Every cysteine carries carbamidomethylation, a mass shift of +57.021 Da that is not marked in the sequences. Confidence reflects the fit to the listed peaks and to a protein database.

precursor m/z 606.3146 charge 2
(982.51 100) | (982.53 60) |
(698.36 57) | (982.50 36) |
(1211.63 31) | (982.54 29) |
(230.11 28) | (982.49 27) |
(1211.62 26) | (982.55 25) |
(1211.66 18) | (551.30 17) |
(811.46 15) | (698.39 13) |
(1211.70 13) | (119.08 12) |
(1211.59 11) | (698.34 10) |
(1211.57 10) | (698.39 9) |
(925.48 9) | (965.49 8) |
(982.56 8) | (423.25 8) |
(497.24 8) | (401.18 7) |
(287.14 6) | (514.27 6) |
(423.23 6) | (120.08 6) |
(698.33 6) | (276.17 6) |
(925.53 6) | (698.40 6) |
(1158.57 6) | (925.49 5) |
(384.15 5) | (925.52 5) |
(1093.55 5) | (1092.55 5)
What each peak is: 120.08 is imm(F), 230.11 is b2, 276.17 is y2, 287.14 is b3, 384.15 is b4-NH3, 401.18 is b4, 497.24 is b5-NH3, 514.27 is b5, 551.30 is y4, 698.36 is y5, 811.46 is y6, 925.49 is y7, 965.49 is y8-NH3, 982.51 is y8, 1092.55 is y9-H2O, 1093.55 is y9-NH3, 1211.62 is prec
Possible sequences:
#1 TQGNLFQFTR	99%
Modifications: none | Molecular formula: C54H82N16O16 | Precursor error: +4.3 ppm | Cleavages seen: 6 of 9 | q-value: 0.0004 | Protein match: Protein disulfide-isomerase (A0A0K0EKT9) | Position in protein: 238-247 | Protein's organism: Strongyloides stercoralis | Measured neutral mass: 1210.615 Da

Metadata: The sample material stems from Strongyloides stercoralis. Experimental condition: material: infective third-stage larvae (iL3); time: 3 days agar plate culture; extract: RapiGest SF in TEAB lysate, tryptic digest. The proteins underwent trypsin digestion. These spectra were measured on TripleTOF 5600.